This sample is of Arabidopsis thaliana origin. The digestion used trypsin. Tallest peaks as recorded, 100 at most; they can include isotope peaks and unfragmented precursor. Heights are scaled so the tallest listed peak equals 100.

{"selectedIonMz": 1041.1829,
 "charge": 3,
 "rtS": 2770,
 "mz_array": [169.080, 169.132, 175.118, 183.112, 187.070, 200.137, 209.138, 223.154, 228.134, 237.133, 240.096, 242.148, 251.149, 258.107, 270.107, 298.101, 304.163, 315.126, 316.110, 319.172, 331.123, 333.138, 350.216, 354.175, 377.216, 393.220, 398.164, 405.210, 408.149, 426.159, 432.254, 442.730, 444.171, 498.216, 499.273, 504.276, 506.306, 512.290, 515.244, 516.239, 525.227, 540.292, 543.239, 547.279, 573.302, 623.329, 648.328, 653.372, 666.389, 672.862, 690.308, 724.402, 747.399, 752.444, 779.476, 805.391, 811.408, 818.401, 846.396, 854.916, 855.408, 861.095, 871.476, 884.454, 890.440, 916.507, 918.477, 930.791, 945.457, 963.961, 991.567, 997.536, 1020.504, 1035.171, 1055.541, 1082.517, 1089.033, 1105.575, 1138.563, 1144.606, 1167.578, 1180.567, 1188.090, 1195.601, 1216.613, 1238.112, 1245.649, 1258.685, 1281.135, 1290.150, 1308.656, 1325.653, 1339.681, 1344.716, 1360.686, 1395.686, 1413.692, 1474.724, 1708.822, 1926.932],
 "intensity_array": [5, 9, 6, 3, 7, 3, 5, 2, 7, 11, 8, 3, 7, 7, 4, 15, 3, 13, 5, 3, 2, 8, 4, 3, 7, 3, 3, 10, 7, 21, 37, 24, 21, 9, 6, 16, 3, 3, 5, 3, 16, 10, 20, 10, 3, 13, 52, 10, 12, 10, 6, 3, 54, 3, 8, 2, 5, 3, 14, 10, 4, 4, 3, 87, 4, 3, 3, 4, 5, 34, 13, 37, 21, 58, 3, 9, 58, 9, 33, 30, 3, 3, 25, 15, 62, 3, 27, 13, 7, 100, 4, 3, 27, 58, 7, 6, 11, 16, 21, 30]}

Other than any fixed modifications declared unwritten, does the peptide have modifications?
No.

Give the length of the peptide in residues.
28 amino acid residues.

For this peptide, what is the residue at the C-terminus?
R = arginine.

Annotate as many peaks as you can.
mz,ion
1290.150,y(23)++
884.454,y(8)+
1216.613,y(22)++
1035.171,prec-H2O+++
1089.033,y(19)++
747.399,y(7)+
648.328,y(6)+
997.536,y(9)+
432.254,y(4)+
963.961,y(17)++
1138.563,y(20)++
1144.606,y(10)+
1926.932,y(17)+
1339.681,y(24)++
1245.649,y(11)+
1188.090,b(21)++
442.730,y(8)++
444.171,b(4)+
426.159,b(4)-H2O+
1020.504,y(18)++
1708.822,y(15)+
543.239,b(5)+
525.227,b(5)-H2O+
1474.724,y(13)+
1195.601,b(11)+
298.101,b(3)-H2O+
846.396,b(8)+
315.126,internal GEQ
623.329,y(11)++
237.133,internal VH
1413.692,b(13)+
854.916,y(15)++
547.279,y(5)+
1082.517,b(10)+
240.096,internal EQ-H2O
251.149,internal HI
1281.135,y(23)-H2O++
258.107,internal EQ
187.070,b(2)+
228.134,internal QV
1360.686,y(12)+
175.118,y(1)+
1395.686,b(13)-H2O+
690.308,b(6)+
499.273,y(9)++
209.138,internal VH-CO
515.244,a(5)+
945.457,b(9)+
316.110,b(3)+
811.408,y(14)++
350.216,internal VHI
890.440,y(16)++
304.163,internal VFG
319.172,y(3)+
1325.653,b(12)-NH3+
200.137,internal QV-CO
818.401,a(8)+
393.220,internal GVVH
223.154,internal HI-CO
331.123,internal NDT

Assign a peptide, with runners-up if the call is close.
EGEQVFGVVHIFASFNDTFIHVTDLSGR
Estimated confidence: almost certain, 99%

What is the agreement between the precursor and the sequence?
From the calculated m/z, 1041.1841, an error of -1.2 ppm follows.